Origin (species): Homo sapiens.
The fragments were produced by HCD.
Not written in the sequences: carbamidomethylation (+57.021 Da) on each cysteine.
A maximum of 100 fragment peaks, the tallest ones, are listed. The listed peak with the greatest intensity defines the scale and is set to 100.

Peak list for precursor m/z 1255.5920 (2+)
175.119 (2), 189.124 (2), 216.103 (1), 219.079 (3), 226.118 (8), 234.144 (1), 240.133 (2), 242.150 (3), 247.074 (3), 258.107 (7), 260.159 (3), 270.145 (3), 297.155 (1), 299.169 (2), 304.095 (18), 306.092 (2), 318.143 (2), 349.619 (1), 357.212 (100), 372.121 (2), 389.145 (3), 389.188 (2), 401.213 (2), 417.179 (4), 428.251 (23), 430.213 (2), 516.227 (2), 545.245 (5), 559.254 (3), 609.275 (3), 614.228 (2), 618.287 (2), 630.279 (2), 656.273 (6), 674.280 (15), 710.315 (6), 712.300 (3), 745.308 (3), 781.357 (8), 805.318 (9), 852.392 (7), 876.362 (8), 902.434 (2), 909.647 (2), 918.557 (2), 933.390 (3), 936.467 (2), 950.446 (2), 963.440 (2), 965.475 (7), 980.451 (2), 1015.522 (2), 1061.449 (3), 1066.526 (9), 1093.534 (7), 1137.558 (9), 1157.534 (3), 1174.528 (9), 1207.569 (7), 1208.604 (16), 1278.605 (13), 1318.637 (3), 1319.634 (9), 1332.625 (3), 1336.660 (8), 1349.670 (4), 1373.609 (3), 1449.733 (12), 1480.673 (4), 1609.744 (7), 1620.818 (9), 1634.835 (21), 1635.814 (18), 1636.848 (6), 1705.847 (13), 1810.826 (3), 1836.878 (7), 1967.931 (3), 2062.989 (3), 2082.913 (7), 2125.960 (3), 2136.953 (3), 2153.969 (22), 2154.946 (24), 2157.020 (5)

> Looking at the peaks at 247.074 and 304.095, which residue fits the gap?
Spacing 57.021 -> glycine (G), residue mass 57.021.

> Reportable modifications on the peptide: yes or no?
None to report.

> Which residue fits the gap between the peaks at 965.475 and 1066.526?
Spacing 101.051 -> threonine (T), residue mass 101.048.

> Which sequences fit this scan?
DMGLQEMAGQLQAATHQGSGAAPAGI (99%)

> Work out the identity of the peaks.
y2 189.124, y3 260.159, y4 357.212, y5 428.251, y11 965.475, y12 1066.526, y13 1137.558, y14 1208.604, y15 1336.660, y16 1449.733, y18 1634.835, y19 1705.847, y20 1836.878, b2 247.074, b3 304.095, b4 417.179, b5 545.245, b6 674.280, b7 805.318, b8 876.362, b9 933.390, b10 1061.449, b11 1174.528, b13 1373.609, b17 1810.826, b21 2082.913, b22 2153.969, y3-H2O 242.150, y15-H2O 1318.637, y15-NH3 1319.634, b6-H2O 656.273, b22-NH3 2136.953, a2 219.079, a22 2125.960, PAG internal 226.118, AAP internal 240.133, QE internal 258.107, GAAP internal 297.155, GLQ internal 299.169, MGLQ internal 430.213

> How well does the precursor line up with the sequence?
Using the theoretical m/z of 1255.5918, one obtains an error of +0.2 ppm.

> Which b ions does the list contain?
b2, b3, b4, b5, b6, b7, b8, b9, b10, b11, b13, b17, b21 and b22.